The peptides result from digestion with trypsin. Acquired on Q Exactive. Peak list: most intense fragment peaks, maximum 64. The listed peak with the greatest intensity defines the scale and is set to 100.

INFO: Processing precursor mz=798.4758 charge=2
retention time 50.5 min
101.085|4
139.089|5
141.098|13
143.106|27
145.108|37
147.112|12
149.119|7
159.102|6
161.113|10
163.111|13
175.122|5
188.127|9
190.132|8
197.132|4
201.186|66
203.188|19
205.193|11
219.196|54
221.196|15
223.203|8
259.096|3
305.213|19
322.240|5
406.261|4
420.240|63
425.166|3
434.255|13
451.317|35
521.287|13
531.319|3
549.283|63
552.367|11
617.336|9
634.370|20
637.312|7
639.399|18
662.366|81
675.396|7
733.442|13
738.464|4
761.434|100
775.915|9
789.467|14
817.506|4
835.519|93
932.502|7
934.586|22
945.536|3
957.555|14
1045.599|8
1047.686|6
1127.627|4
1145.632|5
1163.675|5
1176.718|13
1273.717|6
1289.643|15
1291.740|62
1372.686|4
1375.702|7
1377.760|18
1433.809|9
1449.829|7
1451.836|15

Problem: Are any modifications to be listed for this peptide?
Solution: Yes, the peptide is modified: an iTRAQ 8-plex tag on the N-terminus and an iTRAQ 8-plex tag on K9.

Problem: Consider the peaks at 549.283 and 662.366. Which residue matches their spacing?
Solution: gap=113.083; residue=leucine or isoleucine (L/I); residue mass=113.084

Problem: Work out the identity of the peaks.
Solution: 305.21 intact tag; 420.24 b1; 451.32 y1; 521.29 a2; 549.28 b2; 552.37 y2; 634.37 a3; 639.40 y3; 662.37 b3; 733.44 a4; 738.46 y4; 761.43 b4; 789.47 precursor-H2O 2+; 817.51 y5-H2O; 835.52 y5; 934.59 y6; 957.56 b6; 1127.63 b8-H2O; 1145.63 b8; 1176.72 y8

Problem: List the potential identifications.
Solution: (+304.21)-DEIVPVSTK(+304.21)
ID confidence: 99%
Alternatives: nothing close

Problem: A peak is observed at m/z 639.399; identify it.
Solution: m/z 639.399 is assigned as y3, that is, the last 3 residues (STK), charge 1+.